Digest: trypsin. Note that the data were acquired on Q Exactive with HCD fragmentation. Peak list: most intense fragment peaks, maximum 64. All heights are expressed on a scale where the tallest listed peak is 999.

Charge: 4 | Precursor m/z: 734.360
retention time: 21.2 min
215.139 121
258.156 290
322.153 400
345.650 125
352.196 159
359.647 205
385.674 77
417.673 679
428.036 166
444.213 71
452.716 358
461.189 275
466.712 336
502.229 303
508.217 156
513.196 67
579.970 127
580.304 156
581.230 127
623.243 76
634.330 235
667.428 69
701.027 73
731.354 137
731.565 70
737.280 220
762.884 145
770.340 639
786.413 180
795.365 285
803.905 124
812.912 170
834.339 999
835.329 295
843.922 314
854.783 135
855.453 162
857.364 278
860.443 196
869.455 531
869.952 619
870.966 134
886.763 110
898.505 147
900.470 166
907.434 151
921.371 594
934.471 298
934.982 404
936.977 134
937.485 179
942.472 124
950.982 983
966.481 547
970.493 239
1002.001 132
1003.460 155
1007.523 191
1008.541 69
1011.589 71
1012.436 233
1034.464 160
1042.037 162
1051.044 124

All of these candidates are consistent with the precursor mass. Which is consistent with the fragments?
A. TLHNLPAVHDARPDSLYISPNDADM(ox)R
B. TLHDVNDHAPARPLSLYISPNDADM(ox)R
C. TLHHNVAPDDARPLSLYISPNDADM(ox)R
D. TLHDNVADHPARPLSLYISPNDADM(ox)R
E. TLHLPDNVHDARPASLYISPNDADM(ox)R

Answer: B, TLHDVNDHAPARPLSLYISPNDADM(ox)R.

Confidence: 99%
Fragment assignments: 834.339 y7+; 950.982 b17++; 417.673 y7++; 770.340 y7-CH4SO+; 869.952 b16++ iso1; 921.371 y8+; 966.481 y17++; 869.455 b16++; 322.153 y2+; 466.712 b8++; 502.229 b9++; 258.156 y2-CH4SO+; 795.365 b7+; 461.189 y8++; 634.330 b17+++; 737.280 y6+; 860.443 b16-H2O++; 1007.523 b18++; 812.912 b15++; 1042.037 b19-H2O++; 1034.464 y9+; 352.196 b3+; 580.304 b16+++ iso1; 508.217 y4+; 1003.460 b9+; 907.434 y24+++; 1002.001 y18++; 579.970 b16+++; 942.472 b17-NH3++; 1051.044 b19++; 803.905 b15-H2O++; 215.139 b2+; 385.674 y7-CH4SO++; 623.243 y5+; 701.027 b19+++; 513.196 int. PNDAD